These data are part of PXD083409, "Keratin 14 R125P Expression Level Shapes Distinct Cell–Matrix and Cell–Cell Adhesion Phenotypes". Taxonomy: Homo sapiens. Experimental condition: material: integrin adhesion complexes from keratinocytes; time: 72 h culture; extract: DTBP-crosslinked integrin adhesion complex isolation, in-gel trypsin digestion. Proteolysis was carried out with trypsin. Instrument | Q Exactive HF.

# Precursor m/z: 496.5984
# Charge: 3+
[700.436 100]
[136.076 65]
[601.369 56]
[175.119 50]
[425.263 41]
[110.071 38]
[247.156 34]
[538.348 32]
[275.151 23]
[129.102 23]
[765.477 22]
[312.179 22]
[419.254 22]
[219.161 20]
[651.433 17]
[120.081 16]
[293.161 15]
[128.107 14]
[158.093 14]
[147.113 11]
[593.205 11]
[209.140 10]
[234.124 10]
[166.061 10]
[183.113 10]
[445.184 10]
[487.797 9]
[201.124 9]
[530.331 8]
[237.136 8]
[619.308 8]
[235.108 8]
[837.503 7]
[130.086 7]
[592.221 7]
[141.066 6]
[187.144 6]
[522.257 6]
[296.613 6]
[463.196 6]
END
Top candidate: QGYNM[Oxidation]LNLLIHR
Estimated confidence: 99%
PTMs: oxidation on M5
Chemical formula: C65H106N20O18S
Bond coverage: 7 of 11
From protein: Pre-mRNA-processing-splicing factor 8 (PRPF8, Q6P2Q9)
Protein's organism: Homo sapiens
Observed mass: 1486.773 Da
Marked peaks: 110.07 -> imm. H; 136.08 -> imm. Y; 158.09 -> a2+; 175.12 -> y1+; 312.18 -> y2+; 425.26 -> y3+; 445.18 -> b4-H2O+; 463.20 -> b4+; 538.35 -> y4+; 592.22 -> b5-H2O+; 593.21 -> b5-NH3+; 651.43 -> y5+; 765.48 -> y6+